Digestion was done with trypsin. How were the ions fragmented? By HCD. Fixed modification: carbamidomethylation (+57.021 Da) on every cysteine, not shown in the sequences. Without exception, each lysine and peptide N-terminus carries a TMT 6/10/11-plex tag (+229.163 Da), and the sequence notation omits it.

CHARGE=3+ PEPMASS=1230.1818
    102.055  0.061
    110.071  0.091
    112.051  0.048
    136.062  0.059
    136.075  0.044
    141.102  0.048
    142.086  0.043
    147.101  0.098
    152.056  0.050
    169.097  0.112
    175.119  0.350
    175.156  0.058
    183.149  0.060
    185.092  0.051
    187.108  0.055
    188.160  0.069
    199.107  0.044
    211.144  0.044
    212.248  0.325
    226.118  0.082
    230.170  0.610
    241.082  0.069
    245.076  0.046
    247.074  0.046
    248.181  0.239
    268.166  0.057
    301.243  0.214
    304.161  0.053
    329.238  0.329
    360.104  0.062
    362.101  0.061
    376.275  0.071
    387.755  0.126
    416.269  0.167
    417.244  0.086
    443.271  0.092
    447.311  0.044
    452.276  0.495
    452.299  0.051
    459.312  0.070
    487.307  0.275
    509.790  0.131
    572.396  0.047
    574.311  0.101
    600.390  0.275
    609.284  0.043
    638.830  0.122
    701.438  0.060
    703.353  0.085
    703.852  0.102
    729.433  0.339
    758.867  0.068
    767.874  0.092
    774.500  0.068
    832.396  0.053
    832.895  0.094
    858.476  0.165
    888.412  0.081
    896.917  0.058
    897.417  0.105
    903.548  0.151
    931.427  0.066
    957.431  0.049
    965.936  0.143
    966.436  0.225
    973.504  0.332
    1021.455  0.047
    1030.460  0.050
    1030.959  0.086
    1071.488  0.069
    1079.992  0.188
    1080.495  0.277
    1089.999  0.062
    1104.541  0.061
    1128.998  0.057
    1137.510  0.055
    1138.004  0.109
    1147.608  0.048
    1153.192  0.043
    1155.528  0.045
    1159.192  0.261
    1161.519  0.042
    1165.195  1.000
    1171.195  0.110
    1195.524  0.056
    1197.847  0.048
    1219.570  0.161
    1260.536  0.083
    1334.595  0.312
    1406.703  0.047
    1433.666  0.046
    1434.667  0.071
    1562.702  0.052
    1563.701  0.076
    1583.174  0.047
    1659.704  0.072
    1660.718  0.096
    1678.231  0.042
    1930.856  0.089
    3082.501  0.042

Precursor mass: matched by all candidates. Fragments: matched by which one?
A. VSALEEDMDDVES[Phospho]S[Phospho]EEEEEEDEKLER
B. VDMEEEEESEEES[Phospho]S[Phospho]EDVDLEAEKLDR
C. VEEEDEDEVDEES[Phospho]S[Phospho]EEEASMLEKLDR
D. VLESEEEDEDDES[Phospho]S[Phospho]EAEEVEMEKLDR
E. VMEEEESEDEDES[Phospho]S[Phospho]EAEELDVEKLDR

Option A. Matched ions (b and y): 27 for A, 2 for B, 2 for C, 2 for D and 2 for E.

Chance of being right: 0.99
Marked peaks:
175.119 y1
304.161 y2
417.244 y3
774.500 y4
387.755 y4++
903.548 y5
452.276 y5++
509.790 y6++
1147.608 y7
574.311 y7++
638.830 y8++
703.353 y9++
767.874 y10++
832.396 y11++
896.917 y12++
329.238 b1
416.269 b2
487.307 b3
600.390 b4
729.433 b5
858.476 b6
973.504 b7
1104.541 b8
1219.570 b9
1334.595 b10
1433.666 b11
1562.702 b12
443.271 y5-H2O++
758.867 y10-H2O++
888.412 y12-NH3++
931.427 y13-H3PO4++
301.243 a1
459.312 a3
572.396 a4
701.438 a5
245.076 int ED
247.074 int DM
362.101 int DMD
102.055 immonium E
230.170 cleaved tag
703.852 y9++ M+1
832.895 y11++ M+1
897.417 y12++ M+1
1434.667 b11 M+1
1563.701 b12 M+1